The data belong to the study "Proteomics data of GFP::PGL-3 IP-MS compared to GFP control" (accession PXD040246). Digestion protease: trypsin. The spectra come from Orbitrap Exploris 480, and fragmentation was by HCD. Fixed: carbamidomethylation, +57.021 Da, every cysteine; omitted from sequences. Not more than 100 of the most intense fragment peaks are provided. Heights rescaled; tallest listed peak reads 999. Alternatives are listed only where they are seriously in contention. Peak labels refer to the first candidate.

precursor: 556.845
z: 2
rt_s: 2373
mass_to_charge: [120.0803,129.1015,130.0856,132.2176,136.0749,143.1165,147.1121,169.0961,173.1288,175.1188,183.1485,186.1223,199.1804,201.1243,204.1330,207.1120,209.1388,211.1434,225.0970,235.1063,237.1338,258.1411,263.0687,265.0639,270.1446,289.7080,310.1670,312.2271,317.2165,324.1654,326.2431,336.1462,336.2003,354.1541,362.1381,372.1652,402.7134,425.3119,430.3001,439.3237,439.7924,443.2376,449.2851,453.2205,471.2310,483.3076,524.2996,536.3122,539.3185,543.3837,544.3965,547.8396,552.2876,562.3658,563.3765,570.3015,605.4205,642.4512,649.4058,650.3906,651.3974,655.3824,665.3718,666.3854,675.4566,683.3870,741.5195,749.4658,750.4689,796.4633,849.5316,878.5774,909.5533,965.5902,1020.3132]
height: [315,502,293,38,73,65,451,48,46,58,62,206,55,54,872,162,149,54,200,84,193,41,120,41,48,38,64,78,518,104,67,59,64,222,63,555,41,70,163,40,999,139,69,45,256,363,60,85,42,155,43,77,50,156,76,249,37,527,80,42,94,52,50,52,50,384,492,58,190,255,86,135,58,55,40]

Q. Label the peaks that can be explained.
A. 439.7924 is y8++, 204.1330 is y2+, 372.1652 is b3+, 642.4512 is y6+, 317.2165 is y3+, 129.1015 is y1-H2O+, 741.5195 is y7+, 147.1121 is y1+, 683.3870 is b6+, 483.3076 is y9++, 120.0803 is imm F, 130.0856 is y1-NH3+, 471.2310 is b4+, 796.4633 is b7+, 570.3015 is b5+, 354.1541 is b3-H2O+, 186.1223 is y2-H2O+, 225.0970 is internal SH, 237.1338 is internal HV, 430.3001 is y4+, 207.1120 is a2+, 543.3837 is y5+, 209.1388 is internal HV-CO, 443.2376 is a4+, 878.5774 is y8+, 324.1654 is internal SHV, 235.1063 is b2+, 312.2271 is internal VVL, 547.8396 is p-H2O++, 425.3119 is internal VVLI, 449.2851 is internal HVVL, 326.2431 is internal VLI, 336.2003 is internal HVV, 909.5533 is b8+, 552.2876 is b5-H2O+, 665.3718 is b6-H2O+, 453.2205 is b4-H2O+, 439.3237 is internal VLIL

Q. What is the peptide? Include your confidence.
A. {"FSHVVLILGK": "99%"}